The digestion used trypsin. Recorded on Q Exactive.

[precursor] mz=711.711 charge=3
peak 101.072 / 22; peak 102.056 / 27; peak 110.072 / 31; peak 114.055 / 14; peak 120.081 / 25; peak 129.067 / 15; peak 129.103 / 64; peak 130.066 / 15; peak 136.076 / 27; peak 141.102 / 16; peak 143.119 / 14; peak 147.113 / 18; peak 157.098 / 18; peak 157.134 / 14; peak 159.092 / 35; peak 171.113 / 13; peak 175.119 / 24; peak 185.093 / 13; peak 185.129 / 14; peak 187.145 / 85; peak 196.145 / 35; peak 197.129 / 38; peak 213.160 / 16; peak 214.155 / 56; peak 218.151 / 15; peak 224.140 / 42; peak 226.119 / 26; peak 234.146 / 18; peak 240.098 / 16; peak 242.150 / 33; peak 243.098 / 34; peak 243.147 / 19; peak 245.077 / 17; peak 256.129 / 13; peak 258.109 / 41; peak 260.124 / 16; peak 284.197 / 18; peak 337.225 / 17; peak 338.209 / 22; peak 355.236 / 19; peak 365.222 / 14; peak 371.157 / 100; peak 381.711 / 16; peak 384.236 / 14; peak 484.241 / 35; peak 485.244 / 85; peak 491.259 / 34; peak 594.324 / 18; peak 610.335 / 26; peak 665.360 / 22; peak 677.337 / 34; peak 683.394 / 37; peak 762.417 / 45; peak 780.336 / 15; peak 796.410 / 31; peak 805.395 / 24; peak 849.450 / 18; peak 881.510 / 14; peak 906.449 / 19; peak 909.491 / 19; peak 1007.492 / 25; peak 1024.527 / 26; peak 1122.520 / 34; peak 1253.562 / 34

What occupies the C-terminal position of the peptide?
It is arginine (R).

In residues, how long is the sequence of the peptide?
18 residues long.

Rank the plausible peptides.
  QLIVAINKMDTTQWSQTR (confidence 99%)

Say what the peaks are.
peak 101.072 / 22 [a1]; peak 102.056 / 27 [n/a]; peak 110.072 / 31 [n/a]; peak 114.055 / 14 [n/a]; peak 120.081 / 25 [n/a]; peak 129.067 / 15 [n/a]; peak 129.103 / 64 [n/a]; peak 130.066 / 15 [n/a]; peak 136.076 / 27 [n/a]; peak 141.102 / 16 [n/a]; peak 143.119 / 14 [n/a]; peak 147.113 / 18 [n/a]; peak 157.098 / 18 [n/a]; peak 157.134 / 14 [n/a]; peak 159.092 / 35 [imm(W)]; peak 171.113 / 13 [n/a]; peak 175.119 / 24 [y1]; peak 185.093 / 13 [n/a]; peak 185.129 / 14 [n/a]; peak 187.145 / 85 [n/a]; peak 196.145 / 35 [n/a]; peak 197.129 / 38 [n/a]; peak 213.160 / 16 [n/a]; peak 214.155 / 56 [a2]; peak 218.151 / 15 [n/a]; peak 224.140 / 42 [b2-H2O]; peak 226.119 / 26 [n/a]; peak 234.146 / 18 [n/a]; peak 240.098 / 16 [n/a]; peak 242.150 / 33 [b2]; peak 243.098 / 34 [n/a]; peak 243.147 / 19 [n/a]; peak 245.077 / 17 [n/a]; peak 256.129 / 13 [n/a]; peak 258.109 / 41 [n/a]; peak 260.124 / 16 [n/a]; peak 284.197 / 18 [internal IVA]; peak 337.225 / 17 [b3-H2O]; peak 338.209 / 22 [b3-NH3]; peak 355.236 / 19 [b3]; peak 365.222 / 14 [n/a]; peak 371.157 / 100 [n/a]; peak 381.711 / 16 [n/a]; peak 384.236 / 14 [n/a]; peak 484.241 / 35 [n/a]; peak 485.244 / 85 [n/a]; peak 491.259 / 34 [y4]; peak 594.324 / 18 [n/a]; peak 610.335 / 26 [n/a]; peak 665.360 / 22 [n/a]; peak 677.337 / 34 [y5]; peak 683.394 / 37 [n/a]; peak 762.417 / 45 [n/a]; peak 780.336 / 15 [n/a]; peak 796.410 / 31 [n/a]; peak 805.395 / 24 [y6]; peak 849.450 / 18 [n/a]; peak 881.510 / 14 [n/a]; peak 906.449 / 19 [y7]; peak 909.491 / 19 [n/a]; peak 1007.492 / 25 [y8]; peak 1024.527 / 26 [n/a]; peak 1122.520 / 34 [y9]; peak 1253.562 / 34 [y10]

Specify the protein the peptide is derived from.
Elongation factor 1-alpha (tef-1, Q01372), residues 148 to 165.